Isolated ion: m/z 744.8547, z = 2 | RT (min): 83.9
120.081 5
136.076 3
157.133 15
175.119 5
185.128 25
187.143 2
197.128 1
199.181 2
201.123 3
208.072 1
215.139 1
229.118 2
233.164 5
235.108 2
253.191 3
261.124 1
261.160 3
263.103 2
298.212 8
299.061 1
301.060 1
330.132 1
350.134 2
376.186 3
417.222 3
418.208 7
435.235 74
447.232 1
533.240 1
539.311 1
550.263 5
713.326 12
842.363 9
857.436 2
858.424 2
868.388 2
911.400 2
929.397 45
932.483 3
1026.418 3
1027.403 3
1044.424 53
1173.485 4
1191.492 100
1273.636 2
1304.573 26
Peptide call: ALIFDSEYDPYR
Estimated confidence: 0.99
Modified residues: none
Theoretical neutral mass: 1487.6933 Da
Precursor mass error: +1.1 ppm
Explained intensity: 93%
Bond coverage: 9 of 11
Protein: Elongation factor 4 (lepA, P65271)
Protein positions: 202-213
Taxon: Staphylococcus aureus
Precursor neutral mass: 1487.695 Da
Residues the ladder does not order: A1-L2, P10-Y11
Annotation: 120.081 -> immonium F | 136.076 -> immonium Y | 157.133 -> a2 | 175.119 -> y1 | 185.128 -> b2 | 233.164 -> int. IF-CO | 235.108 -> int. FD-CO | 261.124 -> int. PY | 261.160 -> int. IF | 263.103 -> int. FD | 298.212 -> b3 | 350.134 -> int. FDS | 376.186 -> int. IFD | 417.222 -> y3-H2O | 418.208 -> y3-NH3 | 435.235 -> y3 | 533.240 -> y4-NH3 | 550.263 -> y4 | 713.326 -> y5 | 842.363 -> y6 | 929.397 -> y7 | 1026.418 -> y8-H2O | 1027.403 -> y8-NH3 | 1044.424 -> y8 | 1173.485 -> y9-H2O | 1191.492 -> y9 | 1304.573 -> y10

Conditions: The sample derives from Staphylococcus aureus. The peptides come from proteins digested with trypsin. These spectra were measured on Orbitrap Fusion Lumos.